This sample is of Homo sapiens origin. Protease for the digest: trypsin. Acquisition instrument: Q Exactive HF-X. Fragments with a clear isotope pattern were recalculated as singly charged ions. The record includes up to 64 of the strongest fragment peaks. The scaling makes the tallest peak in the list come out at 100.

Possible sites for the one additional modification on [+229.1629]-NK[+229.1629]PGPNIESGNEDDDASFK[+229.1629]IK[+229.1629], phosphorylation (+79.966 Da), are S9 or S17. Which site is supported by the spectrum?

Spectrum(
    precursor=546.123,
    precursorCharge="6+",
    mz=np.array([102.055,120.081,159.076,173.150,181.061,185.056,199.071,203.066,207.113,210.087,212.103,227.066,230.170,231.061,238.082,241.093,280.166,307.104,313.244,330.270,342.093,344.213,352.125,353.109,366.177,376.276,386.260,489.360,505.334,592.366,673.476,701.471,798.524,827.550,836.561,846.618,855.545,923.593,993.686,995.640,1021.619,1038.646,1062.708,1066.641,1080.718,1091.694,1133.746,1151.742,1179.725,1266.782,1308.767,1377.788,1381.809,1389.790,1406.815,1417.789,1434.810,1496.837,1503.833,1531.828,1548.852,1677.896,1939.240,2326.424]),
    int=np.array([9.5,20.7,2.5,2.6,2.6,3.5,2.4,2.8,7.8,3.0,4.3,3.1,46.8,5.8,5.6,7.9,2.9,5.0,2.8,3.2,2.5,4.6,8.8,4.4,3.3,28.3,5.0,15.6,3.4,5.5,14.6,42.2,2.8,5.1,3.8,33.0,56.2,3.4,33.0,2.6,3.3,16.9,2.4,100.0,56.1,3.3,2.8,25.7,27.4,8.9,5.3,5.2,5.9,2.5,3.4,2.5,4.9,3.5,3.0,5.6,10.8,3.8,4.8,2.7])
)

The modification is located at S9, i.e. [+229.1629]-NK[+229.1629]PGPNIES[+79.9663]GNEDDDASFK[+229.1629]IK[+229.1629]. Compatible with y(5) at 1080.718, y(7) at 1266.782 and y(8) at 1381.809: S9. Not compatible: S17.

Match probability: 99%
Ion assignments: 102.055 imm E, 120.081 imm F, 159.076 int AS, 203.066 int DD-CO, 212.103 int PN, 230.170 whole tag, 231.061 int DD, 344.213 b(1), 366.177 int PGPN, 376.276 y(1), 489.360 y(2), 505.334 int FK[+229.1629], 592.366 int SFK[+229.1629], 673.476 a(2), 701.471 b(2), 798.524 b(3), 827.550 a(4), 846.618 y(3), 855.545 b(4), 993.686 y(4), 1038.646 a(6), 1062.708 y(5)-H2O, 1066.641 b(6), 1080.718 y(5), 1133.746 y(6)-H2O, 1179.725 b(7), 1266.782 y(7), 1308.767 b(8), 1377.788 b(9)-H3PO4, 1381.809 y(8), 1434.810 b(10)-H3PO4, 1496.837 y(9), 1548.852 b(11)-H3PO4, 1677.896 b(12)-H3PO4